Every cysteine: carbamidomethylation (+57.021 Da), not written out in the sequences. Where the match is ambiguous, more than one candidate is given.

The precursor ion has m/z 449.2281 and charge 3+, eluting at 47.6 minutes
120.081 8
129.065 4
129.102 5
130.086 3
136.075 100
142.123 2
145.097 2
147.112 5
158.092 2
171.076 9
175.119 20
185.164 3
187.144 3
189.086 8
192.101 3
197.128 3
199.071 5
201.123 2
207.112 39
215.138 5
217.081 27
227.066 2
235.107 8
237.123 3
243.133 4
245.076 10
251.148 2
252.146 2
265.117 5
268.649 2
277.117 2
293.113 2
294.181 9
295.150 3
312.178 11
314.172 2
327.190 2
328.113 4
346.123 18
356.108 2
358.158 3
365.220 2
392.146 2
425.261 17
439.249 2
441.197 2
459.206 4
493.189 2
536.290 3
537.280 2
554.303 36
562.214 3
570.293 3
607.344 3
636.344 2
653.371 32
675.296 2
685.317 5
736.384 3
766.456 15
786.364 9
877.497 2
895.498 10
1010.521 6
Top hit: AYTDELVELHR
Conf.: very strong
Chemical formula: C59H92N16O20
Backbone bonds with an ion: 9 of 10
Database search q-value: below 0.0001
From protein: Btk-PH-domain binding protein (Mllt1, Q9ERL0)
Order not shown by the fragments: A1-Y2
Fragment annotation: imm Y = 136.075, y1-17 = 158.092, y1 = 175.119, TD-28 internal = 189.086, TD-18 internal = 199.071, a2 = 207.112, EL-28 internal = 215.138, TD internal = 217.081, DE-18 internal = 227.066, b2 = 235.107, YT-28 internal = 237.123, EL internal = 243.133, DE internal = 245.076, LH internal = 251.148, YT internal = 265.117, y4-18^2 = 268.649, y2-17 = 295.150, y2 = 312.178, y5^2 = 327.190, TDE-18 internal = 328.113, TDE internal = 346.123, DEL internal = 358.158, y3 = 425.261, y7-18^2 = 439.249, TDEL internal = 459.206, y4-18 = 536.290, y4-17 = 537.280, y4 = 554.303, b5-18 = 562.214, y5-17 = 636.344, y5 = 653.371, b6-18 = 675.296, y6 = 766.456, y7 = 895.498, y8 = 1010.521

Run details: The sample was taken from Mus musculus. Conditions of this sample: material: male germ cells; time: round spermatids; fraction: fraction 1. Protease: trypsin. Recorded with HCD fragmentation (instrument: Q Exactive HF).